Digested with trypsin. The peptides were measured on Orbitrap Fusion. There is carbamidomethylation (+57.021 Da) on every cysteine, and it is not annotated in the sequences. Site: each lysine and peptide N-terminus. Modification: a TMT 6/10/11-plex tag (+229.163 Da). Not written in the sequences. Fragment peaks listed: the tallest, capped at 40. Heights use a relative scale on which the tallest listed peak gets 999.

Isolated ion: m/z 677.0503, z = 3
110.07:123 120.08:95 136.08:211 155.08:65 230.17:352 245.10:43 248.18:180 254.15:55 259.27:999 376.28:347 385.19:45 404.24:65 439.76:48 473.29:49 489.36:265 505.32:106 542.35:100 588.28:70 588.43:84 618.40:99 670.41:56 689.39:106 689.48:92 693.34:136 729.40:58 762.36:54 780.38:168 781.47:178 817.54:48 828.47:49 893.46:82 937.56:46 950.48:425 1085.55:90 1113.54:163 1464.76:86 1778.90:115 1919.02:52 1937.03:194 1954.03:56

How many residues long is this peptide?
The peptide is 14 residues long.

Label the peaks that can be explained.
ion	m/z
y1	376.28
y2	489.36
y3	588.43
y4	689.48
y5	817.54
b4	693.34
b5	780.38
b6	893.46
b7	950.48
b8	1113.54
b5-H2O	762.36
a8	1085.55
imm(Y)	136.08
cleaved tag	230.17

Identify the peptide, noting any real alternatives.
YNADSLGYVQTVLK
Probability correct: 99%